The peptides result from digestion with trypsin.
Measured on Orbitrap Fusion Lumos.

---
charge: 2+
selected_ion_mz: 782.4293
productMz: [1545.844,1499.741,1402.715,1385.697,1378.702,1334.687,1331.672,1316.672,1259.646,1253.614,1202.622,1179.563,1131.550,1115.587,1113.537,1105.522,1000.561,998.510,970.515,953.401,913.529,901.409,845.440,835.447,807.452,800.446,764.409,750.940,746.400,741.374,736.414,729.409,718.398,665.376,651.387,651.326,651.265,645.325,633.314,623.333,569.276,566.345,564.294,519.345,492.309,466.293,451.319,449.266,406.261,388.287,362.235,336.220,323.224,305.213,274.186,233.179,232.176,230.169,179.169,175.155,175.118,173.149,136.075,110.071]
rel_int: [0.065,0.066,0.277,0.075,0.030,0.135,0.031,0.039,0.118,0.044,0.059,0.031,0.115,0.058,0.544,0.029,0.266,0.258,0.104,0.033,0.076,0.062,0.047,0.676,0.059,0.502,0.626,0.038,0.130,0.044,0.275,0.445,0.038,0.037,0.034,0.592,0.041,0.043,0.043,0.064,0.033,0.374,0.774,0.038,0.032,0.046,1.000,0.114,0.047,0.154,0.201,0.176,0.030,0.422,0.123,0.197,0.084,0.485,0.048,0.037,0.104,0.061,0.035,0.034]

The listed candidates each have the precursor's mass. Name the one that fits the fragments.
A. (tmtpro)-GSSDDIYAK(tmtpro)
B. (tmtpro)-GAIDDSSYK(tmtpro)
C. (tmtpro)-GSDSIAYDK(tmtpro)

C. The b and y ion matches total 8 for A, 4 for B and 16 for C.

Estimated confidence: 99%
Identified fragments: 451.319 = y1; 566.345 = y2; 729.409 = y3; 800.446 = y4; 913.529 = y5; 1000.561 = y6; 1115.587 = y7; 1202.622 = y8; 362.235 = b1; 449.266 = b2; 564.294 = b3; 651.326 = b4; 764.409 = b5; 835.447 = b6; 998.510 = b7; 1113.537 = b8; 633.314 = b4-H2O; 746.400 = b5-H2O; 623.333 = a4; 736.414 = a5; 807.452 = a6; 970.515 = a7; 136.075 = imm. Y; 305.213 = tag ion